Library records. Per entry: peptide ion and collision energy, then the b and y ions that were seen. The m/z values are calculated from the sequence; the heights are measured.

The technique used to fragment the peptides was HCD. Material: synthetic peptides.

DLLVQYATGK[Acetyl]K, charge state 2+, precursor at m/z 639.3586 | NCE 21
147.113   25% y1
229.118   33% b2
317.218   4% y2
342.202   57% b3
374.240   10% y3
419.227   6% y7^2
441.271   44% b4
468.761   6% y8^2
475.287   20% y4
525.303   34% y9^2
546.325   21% y5
569.329   15% b5
581.845   2% y10^2
709.388   44% y6
732.393   10% b6
803.430   8% b7
837.446   100% y7
904.477   6% b8
936.515   60% y8
1049.599   19% y9
1131.604   17% b10

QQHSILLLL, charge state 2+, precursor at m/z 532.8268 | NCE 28
132.102   18% y1
245.186   45% y2
354.195   11% b6^2
394.183   4% b3
410.737   20% b7^2
467.279   3% b8^2
481.215   3% b4
594.299   10% b5
707.383   47% b6
820.468   100% b7
933.552   18% b8

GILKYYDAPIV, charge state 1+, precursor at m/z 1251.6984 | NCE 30
171.113   16% b2
284.197   30% b3
328.223   39% y3
412.292   18% b4
575.355   100% b5
738.419   54% b6
853.445   50% b7
924.483   83% b8
968.509   11% y8

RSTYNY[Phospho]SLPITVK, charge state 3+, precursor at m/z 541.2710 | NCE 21
147.113   3% y1
279.186   27% y5^2
335.729   3% y6^2
347.229   3% y3
433.166   31% b6^2
476.682   10% b7^2
508.251   10% b4
533.224   3% b8^2
557.366   100% y5
557.781   3% y9^2
581.750   2% b9^2
622.294   13% b5
670.450   9% y6
757.482   19% y7
865.324   7% b6
952.356   19% b7
1000.511   3% y8
1065.440   9% b8

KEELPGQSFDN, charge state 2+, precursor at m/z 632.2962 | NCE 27
133.061   32% y1
248.088   38% y2
258.145   13% b2
387.187   8% b3
391.706   1% b7^2
395.156   8% y3
435.222   4% b8^2
482.188   11% y4
500.271   81% b4
566.269   2% b10^2
597.324   6% b5
610.247   2% y5
654.346   4% b6
667.268   5% y6
764.321   100% y7
782.404   25% b7
869.436   15% b8
877.405   6% y8
1016.505   18% b9
1131.532   19% b10

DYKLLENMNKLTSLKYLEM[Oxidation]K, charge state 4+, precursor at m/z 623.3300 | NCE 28
147.113   40% y1
294.148   40% y2
520.277   20% b4
536.275   20% y4
576.972   40% y14^3
621.344   20% y10^2
657.681   40% y16^3
695.376   100% y17^3
699.338   60% y5
738.074   80% y18^3
742.413   20% y12^2

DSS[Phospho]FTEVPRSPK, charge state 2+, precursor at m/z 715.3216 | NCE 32
147.113   3% y1
203.066   5% b2
244.166   10% y2
331.198   4% y3
370.065   3% b3
406.735   2% y7^2
457.259   7% y8^2
487.299   3% y4
530.793   14% y9^2
584.352   100% y5
614.292   3% y10^2
683.420   32% y6
812.462   34% y7
913.510   42% y8
1060.579   24% y9

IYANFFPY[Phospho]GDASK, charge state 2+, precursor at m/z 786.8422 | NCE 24
147.113   2% y1
277.155   30% b2
305.182   2% y3
348.192   12% b3
462.235   9% b4
477.230   1% y5
482.694   3% y8^2
556.228   3% y9^2
609.303   18% b5
613.250   1% y10^2
648.768   7% y11^2
720.260   1% y6
730.300   7% y12^2
756.372   7% b6
817.313   100% y7
964.381   77% y8
1111.450   17% y9
1225.493   18% y10
1296.530   27% y11

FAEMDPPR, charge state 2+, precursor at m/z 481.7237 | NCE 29
175.119   7% y1
219.113   30% b2
242.629   1% y4^2
272.172   3% y2
348.155   14% b3
369.224   100% y3
484.251   8% y4
594.223   2% b5
615.292   14% y5
744.334   33% y6
815.372   16% y7

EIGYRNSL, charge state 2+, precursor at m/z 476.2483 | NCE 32
132.102   7% y1
219.134   4% y2
243.134   3% b2
489.278   12% y4
652.341   7% y5
709.363   100% y6
822.447   3% y7

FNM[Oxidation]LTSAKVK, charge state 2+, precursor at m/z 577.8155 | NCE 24
147.113   50% y1
246.181   30% y2
262.119   65% b2
374.276   10% y3
409.154   60% b3
445.313   10% y4
447.260   50% y8^2
504.281   85% y9^2
522.238   20% b4
532.345   40% y5
623.286   5% b5
633.393   100% y6
746.477   85% y7
781.355   5% b7
893.512   70% y8
1007.555   5% y9
1008.518   30% b9

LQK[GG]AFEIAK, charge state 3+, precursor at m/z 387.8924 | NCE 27
147.113   67% y1
166.121   3% y3^2
218.150   99% y2
242.150   60% b2
242.648   16% b3^2
278.166   5% b4^2
304.176   14% y5^2
331.234   77% y3
351.700   2% b5^2
416.222   6% b6^2
460.277   100% y4
460.764   35% y7^2
484.288   8% b3
555.325   15% b4
607.345   93% y5
678.382   76% y6
702.393   4% b5
831.436   6% b6

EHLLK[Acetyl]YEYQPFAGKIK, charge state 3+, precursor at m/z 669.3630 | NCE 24
147.113   4% y1
260.197   2% y2
267.109   8% b2
380.193   5% b3
380.739   35% y7^2
413.727   2% b6^2
445.313   4% y4
478.248   12% b7^2
493.277   3% b4
516.350   7% y5
526.300   6% y9^2
559.779   12% b8^2
623.809   9% b9^2
672.353   5% y11^2
757.406   5% y12^2
760.472   100% y7
813.948   8% y13^2
826.446   11% b6
870.490   20% y14^2
888.530   5% y8
930.488   4% b15^2
955.488   34% b7
1051.594   6% y9
1118.552   14% b8
1246.610   12% b9
1343.663   1% b10

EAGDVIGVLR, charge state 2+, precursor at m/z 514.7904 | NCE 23
175.119   4% y1
201.087   9% b2
288.203   20% y2
328.726   2% y6^2
373.135   5% b4
387.271   5% y3
444.293   100% y4
450.269   1% y9^2
472.204   11% b5
557.377   72% y5
585.288   6% b6
656.445   17% y6
741.378   2% b8
771.472   4% y7
828.494   23% y8
899.531   1% y9